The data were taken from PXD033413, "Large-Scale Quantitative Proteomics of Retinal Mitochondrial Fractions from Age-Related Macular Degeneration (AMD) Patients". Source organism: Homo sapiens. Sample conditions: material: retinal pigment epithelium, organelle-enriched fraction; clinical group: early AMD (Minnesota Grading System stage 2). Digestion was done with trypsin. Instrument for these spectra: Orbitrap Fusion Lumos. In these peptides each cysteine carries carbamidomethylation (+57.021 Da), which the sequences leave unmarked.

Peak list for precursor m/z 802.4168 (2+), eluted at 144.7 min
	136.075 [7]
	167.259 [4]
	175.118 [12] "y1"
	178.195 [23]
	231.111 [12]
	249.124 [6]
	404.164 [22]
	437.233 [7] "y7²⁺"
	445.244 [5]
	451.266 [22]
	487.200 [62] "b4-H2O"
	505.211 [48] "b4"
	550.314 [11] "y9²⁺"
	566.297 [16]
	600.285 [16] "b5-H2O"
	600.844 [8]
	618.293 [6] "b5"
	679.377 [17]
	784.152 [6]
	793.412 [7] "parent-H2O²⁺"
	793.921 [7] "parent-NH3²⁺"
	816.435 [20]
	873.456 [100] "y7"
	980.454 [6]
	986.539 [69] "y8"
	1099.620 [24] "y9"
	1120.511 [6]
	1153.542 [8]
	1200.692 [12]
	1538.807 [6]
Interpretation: EHTHLLQSNQQLR
Reliability: 0.90
Mods: none
Chemical formula: C67H110N24O22
Precursor mass error: -2.2 ppm
Intensity explained: 64%
Source protein: Centrosomal protein of 164 kDa (CEP164, Q9UPV0)
Position in protein: 986-998
Species: Homo sapiens